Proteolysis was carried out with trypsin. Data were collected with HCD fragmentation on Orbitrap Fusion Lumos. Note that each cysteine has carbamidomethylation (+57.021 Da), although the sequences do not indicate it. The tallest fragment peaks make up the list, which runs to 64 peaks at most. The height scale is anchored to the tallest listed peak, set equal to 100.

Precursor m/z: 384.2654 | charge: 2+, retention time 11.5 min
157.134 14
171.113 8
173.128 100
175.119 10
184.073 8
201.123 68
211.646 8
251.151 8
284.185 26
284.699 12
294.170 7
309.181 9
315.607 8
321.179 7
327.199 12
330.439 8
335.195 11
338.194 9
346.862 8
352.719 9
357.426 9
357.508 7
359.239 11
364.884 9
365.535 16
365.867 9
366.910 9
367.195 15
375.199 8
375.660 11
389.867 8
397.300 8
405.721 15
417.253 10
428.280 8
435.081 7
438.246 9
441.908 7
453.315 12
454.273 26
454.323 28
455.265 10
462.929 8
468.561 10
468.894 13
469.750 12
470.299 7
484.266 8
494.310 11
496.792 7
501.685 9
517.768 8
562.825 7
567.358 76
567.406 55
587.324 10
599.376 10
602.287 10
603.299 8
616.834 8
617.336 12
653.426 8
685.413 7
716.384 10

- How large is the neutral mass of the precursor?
  Subtract 1.00728 from the m/z and multiply the result by 2: 766.516 Da.

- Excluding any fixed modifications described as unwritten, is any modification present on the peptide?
  Yes. Mods: a SILAC label on K6 and a SILAC label on K7.

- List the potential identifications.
  SILGNK(+4)K(+4), probability 95%

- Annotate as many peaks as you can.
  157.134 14 ?
171.113 8 ?
173.128 100 a2
175.119 10 ?
184.073 8 ?
201.123 68 b2
211.646 8 ?
251.151 8 ?
284.185 26 ?
284.699 12 ?
294.170 7 ?
309.181 9 ?
315.607 8 ?
321.179 7 ?
327.199 12 ?
330.439 8 ?
335.195 11 ?
338.194 9 ?
346.862 8 ?
352.719 9 ?
357.426 9 ?
357.508 7 ?
359.239 11 ?
364.884 9 ?
365.535 16 ?
365.867 9 ?
366.910 9 ?
367.195 15 ?
375.199 8 ?
375.660 11 ?
389.867 8 ?
397.300 8 y3
405.721 15 ?
417.253 10 ?
428.280 8 ?
435.081 7 ?
438.246 9 ?
441.908 7 ?
453.315 12 ?
454.273 26 ?
454.323 28 y4
455.265 10 ?
462.929 8 ?
468.561 10 ?
468.894 13 ?
469.750 12 ?
470.299 7 ?
484.266 8 ?
494.310 11 ?
496.792 7 ?
501.685 9 ?
517.768 8 ?
562.825 7 ?
567.358 76 ?
567.406 55 y5
587.324 10 ?
599.376 10 b6-H2O
602.287 10 ?
603.299 8 ?
616.834 8 ?
617.336 12 ?
653.426 8 ?
685.413 7 ?
716.384 10 ?

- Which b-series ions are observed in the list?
  b2.

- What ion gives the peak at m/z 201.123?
  The peak at m/z 201.123 is the ion b2, which here means the first 2 residues (SI), charge 1+.

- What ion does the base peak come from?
  m/z 173.128 is a2: the first 2 residues (SI), charge 1+, minus CO.

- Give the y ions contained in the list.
  y3, y4 and y5.